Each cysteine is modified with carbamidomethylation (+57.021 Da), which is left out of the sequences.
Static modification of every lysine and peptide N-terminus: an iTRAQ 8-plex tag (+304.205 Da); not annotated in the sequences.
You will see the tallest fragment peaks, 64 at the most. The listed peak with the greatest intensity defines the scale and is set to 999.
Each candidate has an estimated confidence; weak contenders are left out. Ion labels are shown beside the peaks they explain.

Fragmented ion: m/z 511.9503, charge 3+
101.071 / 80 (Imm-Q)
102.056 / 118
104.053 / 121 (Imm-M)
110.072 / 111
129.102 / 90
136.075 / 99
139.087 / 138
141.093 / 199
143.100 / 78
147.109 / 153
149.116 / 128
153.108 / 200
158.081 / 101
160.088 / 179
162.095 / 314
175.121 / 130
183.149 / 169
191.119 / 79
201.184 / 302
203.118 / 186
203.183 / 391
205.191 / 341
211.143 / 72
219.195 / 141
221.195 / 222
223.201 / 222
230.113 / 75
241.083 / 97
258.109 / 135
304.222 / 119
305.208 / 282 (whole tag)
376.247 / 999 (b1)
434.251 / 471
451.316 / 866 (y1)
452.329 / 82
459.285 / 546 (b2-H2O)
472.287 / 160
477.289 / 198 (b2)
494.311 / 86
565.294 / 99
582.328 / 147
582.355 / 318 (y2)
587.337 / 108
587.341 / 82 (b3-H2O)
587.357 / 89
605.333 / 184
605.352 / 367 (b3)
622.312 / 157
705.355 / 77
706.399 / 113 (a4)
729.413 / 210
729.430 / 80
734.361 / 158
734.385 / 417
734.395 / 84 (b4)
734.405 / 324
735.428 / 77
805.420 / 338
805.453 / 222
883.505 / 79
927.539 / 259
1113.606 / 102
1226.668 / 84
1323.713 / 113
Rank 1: ATQEAFMK (90%)
Modifications: only the fixed ones | Molecular formula: C54[13C]14H112N16[15N]2O19S | Error: -12.5 ppm | Cleavages seen: 6 of 7 | Protein match: Fructose-bisphosphate aldolase (ALDOB, A0ABI7WN22) | Residues: 351-358 | Precursor neutral mass: 1532.829 Da | Residues the ladder does not order: A5-F6

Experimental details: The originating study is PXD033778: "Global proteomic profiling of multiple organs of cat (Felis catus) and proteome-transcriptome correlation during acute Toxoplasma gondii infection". In terms of species, the sample is from Felis catus. The sample was digested using trypsin. The spectra were recorded on TripleTOF 5600.